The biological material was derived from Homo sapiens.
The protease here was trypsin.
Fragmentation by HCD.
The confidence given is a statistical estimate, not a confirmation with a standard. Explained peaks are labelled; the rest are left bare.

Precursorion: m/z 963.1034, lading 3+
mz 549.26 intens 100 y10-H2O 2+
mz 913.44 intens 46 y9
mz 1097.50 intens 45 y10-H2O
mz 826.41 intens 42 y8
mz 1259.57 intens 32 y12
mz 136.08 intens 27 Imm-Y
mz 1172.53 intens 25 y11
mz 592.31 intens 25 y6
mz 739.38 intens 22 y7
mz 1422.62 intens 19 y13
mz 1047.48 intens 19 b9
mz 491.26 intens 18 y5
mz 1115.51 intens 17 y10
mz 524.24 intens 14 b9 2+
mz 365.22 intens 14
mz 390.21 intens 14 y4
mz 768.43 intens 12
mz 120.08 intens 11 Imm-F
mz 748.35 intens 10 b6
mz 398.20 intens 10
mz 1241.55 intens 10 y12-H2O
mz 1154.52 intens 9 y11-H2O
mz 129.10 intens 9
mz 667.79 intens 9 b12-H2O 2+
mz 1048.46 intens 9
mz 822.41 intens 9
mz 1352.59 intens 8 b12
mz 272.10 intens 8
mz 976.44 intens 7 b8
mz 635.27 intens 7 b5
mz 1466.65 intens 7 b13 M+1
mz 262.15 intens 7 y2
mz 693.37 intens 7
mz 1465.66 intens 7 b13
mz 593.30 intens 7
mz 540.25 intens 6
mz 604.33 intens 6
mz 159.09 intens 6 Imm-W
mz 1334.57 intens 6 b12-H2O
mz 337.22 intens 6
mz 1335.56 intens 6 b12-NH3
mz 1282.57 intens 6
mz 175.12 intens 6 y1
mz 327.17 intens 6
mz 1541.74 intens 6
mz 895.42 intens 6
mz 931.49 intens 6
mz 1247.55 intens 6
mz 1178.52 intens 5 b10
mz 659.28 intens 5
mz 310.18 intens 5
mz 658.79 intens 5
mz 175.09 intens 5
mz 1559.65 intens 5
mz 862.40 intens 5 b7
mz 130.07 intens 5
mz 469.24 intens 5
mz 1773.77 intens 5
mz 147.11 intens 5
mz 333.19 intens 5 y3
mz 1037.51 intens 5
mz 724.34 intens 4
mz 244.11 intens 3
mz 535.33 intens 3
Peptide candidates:
1) KEDDFLNNAMSSLYSGW[Oxidation]SSFTTGASR (0.99)
Modified residues: oxidation on W17
Formula: C124H183N33O45S
Monoisotopic mass: 2886.2767 Da
Source protein: ADP-ribosylation factor GTPase-activating protein 1 (ARFGAP1, Q8N6T3)
Protein positions: 195-220
Taxon: Homo sapiens
Precursor neutral mass: 2886.288 Da